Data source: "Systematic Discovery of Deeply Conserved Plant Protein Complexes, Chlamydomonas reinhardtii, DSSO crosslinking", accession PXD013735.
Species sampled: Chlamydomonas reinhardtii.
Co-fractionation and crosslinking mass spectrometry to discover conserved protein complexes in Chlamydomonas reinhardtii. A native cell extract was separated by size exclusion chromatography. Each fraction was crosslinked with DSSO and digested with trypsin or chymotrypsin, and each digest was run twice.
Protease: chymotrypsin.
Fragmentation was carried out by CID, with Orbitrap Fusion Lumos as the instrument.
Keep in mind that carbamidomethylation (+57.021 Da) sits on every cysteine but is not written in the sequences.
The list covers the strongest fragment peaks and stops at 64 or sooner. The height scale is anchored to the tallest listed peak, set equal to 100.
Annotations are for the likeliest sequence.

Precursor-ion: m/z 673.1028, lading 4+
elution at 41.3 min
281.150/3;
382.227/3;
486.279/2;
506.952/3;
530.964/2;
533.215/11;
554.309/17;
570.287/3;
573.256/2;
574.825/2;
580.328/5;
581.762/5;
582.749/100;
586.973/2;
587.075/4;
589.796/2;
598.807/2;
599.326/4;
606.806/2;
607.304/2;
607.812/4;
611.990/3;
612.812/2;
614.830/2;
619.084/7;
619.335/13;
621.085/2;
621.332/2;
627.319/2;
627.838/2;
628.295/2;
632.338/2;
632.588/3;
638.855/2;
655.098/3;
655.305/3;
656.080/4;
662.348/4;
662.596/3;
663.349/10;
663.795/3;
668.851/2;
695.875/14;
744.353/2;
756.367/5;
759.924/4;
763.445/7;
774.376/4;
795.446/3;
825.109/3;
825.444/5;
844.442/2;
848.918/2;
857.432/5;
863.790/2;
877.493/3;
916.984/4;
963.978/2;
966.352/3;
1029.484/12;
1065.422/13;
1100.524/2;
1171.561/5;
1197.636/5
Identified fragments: {"y2": 281.15, "y6": 763.45, "y6++": 382.23, "y7": 877.49, "y10++": 574.83, "y11++": 638.86, "y12++": 695.88, "y13++": 759.92, "y13+++": 506.95, "y14++": 795.45, "y15+++": 554.31, "y17++": 916.98, "y22+++": 825.11, "y22++++": 619.08, "b6": 744.35, "b7": 857.43, "b9": 1029.48, "b10": 1100.52, "b11": 1171.56, "b18++": 963.98, "b16-NH3++": 848.92, "parent-NH3++++": 668.85, "y22++++ M+1": 619.34, "y22+++ M+1": 825.44}
Call: TDEERLIGDAAKNQATVNPKRTVY (prob. 99%)
Modifications: none; Chemical formula: C114H189N35O40; Precursor error: -0.4 ppm; Intensity explained: 35%; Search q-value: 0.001; From protein: Uncharacterized protein (CHLRE_02g080700v5, A8I7T8); Protein positions: 71-94; Species: Chlamydomonas reinhardtii; Neutral mass: 2688.382 Da